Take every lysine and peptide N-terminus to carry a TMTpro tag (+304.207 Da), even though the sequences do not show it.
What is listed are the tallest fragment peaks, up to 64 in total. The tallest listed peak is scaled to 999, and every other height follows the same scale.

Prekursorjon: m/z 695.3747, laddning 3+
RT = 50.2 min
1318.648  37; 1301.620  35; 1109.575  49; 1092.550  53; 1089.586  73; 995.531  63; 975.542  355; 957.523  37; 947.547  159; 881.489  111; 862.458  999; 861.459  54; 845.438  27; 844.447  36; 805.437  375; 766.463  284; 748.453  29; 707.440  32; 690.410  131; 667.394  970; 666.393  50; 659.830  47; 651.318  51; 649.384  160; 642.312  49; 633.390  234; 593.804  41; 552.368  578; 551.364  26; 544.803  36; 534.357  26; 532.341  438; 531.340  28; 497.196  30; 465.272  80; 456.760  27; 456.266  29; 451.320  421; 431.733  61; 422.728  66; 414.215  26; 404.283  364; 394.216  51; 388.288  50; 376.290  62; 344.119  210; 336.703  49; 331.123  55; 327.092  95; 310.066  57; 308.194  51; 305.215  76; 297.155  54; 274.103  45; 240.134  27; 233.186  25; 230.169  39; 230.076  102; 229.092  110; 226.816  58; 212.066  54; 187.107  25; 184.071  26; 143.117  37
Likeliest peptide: VQTGDGINNDVDTK
ID confidence: 0.99
Chemical formula: C75[13C]14H148N20[15N]4O32
Monoisotopic mass: 2083.1043 Da
Error: -1.0 ppm
Explained intensity: 82%
Cleavages seen: 13 of 13
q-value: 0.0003
Observed mass: 2083.102 Da
Explained peaks: {"229.09": "int. NN", "230.08": "int. ND", "274.10": "int. TGD", "305.22": "intact tag", "331.12": "int. TGDG", "344.12": "int. NND", "376.29": "a(1)", "404.28": "b(1)", "451.32": "y(1)", "532.34": "b(2)", "534.36": "y(2)-H2O", "552.37": "y(2)", "633.39": "b(3)", "649.38": "y(3)-H2O", "667.39": "y(3)", "690.41": "b(4)", "748.45": "y(4)-H2O", "766.46": "y(4)", "805.44": "b(5)", "844.45": "b(6)-H2O", "845.44": "b(6)-NH3", "862.46": "b(6)", "881.49": "y(5)", "947.55": "a(7)", "957.52": "b(7)-H2O", "975.54": "b(7)", "995.53": "y(6)", "1089.59": "b(8)", "1092.55": "y(7)-NH3", "1109.58": "y(7)", "1301.62": "b(10)-NH3", "1318.65": "b(10)"}

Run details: The digestion used trypsin. Recorded on Orbitrap Fusion Lumos.